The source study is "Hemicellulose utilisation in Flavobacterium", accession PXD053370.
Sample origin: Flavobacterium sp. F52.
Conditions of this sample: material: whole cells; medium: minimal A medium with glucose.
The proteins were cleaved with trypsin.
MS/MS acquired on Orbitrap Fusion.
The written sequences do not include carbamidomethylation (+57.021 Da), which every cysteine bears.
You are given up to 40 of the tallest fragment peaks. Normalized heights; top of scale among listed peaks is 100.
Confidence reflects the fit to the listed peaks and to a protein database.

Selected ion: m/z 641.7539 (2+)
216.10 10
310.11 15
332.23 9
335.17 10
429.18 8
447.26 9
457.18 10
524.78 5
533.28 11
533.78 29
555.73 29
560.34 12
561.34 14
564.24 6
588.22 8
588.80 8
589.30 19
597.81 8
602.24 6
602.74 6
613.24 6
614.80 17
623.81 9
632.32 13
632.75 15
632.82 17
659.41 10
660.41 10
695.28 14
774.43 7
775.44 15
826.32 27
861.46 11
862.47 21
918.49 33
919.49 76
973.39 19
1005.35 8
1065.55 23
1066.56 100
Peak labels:
310.11	b3
335.17	y3
429.18	a4
457.18	b4
555.73	y9^2+
564.24	y5
588.22	b5
613.24	y10^2+
632.75	prec-H2O^2+
695.28	y6
826.32	y7
973.39	y8
1005.35	b9
Likeliest peptide: GDHFMMNDGMK, secure, 99%
Mods: none; Elemental formula: C52H79N15O17S3; Explained intensity: 26%; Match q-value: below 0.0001